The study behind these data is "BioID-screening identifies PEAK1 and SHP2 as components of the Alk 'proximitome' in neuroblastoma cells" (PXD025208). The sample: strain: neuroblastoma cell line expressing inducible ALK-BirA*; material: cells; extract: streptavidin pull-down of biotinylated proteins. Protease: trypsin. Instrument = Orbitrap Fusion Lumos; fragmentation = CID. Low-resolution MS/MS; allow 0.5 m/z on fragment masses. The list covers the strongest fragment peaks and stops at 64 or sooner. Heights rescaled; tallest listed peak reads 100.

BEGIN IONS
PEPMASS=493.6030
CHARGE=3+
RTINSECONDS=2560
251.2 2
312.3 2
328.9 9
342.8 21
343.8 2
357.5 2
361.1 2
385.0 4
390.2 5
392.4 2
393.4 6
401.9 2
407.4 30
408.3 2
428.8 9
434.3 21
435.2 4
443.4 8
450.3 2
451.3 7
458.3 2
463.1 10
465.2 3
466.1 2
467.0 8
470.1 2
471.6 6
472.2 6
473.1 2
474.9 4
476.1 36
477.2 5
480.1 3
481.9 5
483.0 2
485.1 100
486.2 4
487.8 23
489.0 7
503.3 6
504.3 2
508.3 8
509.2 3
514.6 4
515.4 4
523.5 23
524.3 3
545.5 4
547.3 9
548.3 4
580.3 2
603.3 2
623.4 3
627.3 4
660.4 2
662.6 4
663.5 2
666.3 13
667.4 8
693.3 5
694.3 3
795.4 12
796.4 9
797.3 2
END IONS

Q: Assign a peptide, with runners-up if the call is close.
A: [TMTpro]-EIHEYLSQR
ID confidence: 98%
Could also be: n/a

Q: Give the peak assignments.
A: 342.8 b3(2+); 390.2 y3; 407.4 b4(2+); 434.3 b1; 435.2 b1 13C; 487.8 parent-H2O(3+); 503.3 y4; 504.3 y4 13C; 523.5 y8(2+); 547.3 b2; 548.3 b2 13C; 666.3 y5; 795.4 y6

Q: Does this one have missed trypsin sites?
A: None were missed.

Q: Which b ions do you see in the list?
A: b1, b2, b3 and b4.